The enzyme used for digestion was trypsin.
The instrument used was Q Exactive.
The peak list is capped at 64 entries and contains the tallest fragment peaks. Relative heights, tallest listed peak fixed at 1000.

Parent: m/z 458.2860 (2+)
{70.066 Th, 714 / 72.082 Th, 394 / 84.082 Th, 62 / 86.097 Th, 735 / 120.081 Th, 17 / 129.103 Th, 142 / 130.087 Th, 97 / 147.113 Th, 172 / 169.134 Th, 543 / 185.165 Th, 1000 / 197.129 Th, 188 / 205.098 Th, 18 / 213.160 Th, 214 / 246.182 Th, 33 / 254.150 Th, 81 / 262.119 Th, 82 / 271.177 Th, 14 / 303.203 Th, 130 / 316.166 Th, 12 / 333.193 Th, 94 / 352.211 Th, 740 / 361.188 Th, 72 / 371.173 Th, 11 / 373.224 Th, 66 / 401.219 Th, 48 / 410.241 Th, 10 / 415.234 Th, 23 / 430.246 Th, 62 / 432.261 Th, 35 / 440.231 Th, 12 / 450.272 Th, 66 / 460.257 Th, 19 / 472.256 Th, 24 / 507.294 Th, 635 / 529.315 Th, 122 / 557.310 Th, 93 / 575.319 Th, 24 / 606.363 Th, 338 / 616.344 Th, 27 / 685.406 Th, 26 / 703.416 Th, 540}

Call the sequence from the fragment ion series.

Taking the precursor at m/z 458.2860 with its charge of 2+, we get a neutral mass of 914.557 Da.

From the C-terminus, the y series, with water plus one proton (19.018) as its origin:
y1 147.113: +128.095 = K
y2 246.182: +99.069 = V
y3 303.203: +57.021 = G
y4 450.272: +147.069 = F
y5 507.294: +57.022 = G
y6 606.363: +99.069 = V
y7 703.416: +97.053 = P
Intact peptide (MH+) less the final y ion: 212.15 = possibly L/I + V

Together the steps give (212.15 Da)PVGFGVK, with each open stretch written as its mass.

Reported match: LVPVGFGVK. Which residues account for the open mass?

212.15 = LV (calculated 212.152)
Peptide mass: 914.559 Da (calculated).

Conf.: firm
Explained peaks: P immonium = 70.066, V immonium = 72.082, K-NH3 immonium = 84.082, L/I immonium = 86.097, F immonium = 120.081, y_1-H2O = 129.103, y_1-NH3 = 130.087, y_1 = 147.113, internal VP-CO = 169.134, a_2 = 185.165, internal VP = 197.129, internal GF = 205.098, b_2 = 213.160, y_2 = 246.182, y_5++ = 254.150, internal GFG = 262.119, y_3 = 303.203, y_7++ = 352.211, internal VGFG = 361.188, internal PVGF = 401.219, y_4-H2O = 432.261, y_4 = 450.272, y_5 = 507.294, internal PVGFGV = 557.310, y_6 = 606.363, y_7 = 703.416